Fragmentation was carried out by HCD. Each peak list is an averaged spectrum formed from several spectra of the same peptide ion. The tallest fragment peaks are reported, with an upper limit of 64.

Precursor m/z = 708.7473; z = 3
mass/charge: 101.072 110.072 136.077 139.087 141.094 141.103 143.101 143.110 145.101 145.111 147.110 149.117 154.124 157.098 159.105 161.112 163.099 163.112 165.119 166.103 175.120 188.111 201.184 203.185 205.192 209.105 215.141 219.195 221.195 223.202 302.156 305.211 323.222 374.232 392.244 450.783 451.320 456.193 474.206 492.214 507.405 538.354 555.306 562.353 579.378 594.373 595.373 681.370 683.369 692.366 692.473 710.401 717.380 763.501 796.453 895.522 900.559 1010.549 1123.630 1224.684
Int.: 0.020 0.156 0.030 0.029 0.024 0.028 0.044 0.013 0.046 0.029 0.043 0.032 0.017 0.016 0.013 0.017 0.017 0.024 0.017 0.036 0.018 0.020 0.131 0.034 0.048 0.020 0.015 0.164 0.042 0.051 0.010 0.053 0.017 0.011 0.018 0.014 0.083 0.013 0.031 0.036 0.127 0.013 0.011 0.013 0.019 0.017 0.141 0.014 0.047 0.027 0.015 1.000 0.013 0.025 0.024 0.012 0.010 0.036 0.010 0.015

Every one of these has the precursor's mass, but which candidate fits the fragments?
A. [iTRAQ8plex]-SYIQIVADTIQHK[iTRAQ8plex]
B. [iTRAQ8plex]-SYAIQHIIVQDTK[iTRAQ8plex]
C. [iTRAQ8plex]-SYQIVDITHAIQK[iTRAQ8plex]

Option C. For the b and y ions, the match counts are 4 for A, 3 for B and 14 for C.

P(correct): 99%
Ion assignments:
101.072  immonium Q
110.072  immonium H
136.077  immonium Y
305.211  intact tag
392.244  b1
450.783  y5++
451.320  y1
555.306  b2
562.353  y2-NH3
579.378  y2
681.370  b9++
683.369  b3
763.501  y4
796.453  b4
895.522  b5
900.559  y5
1010.549  b6
1123.630  b7
1224.684  b8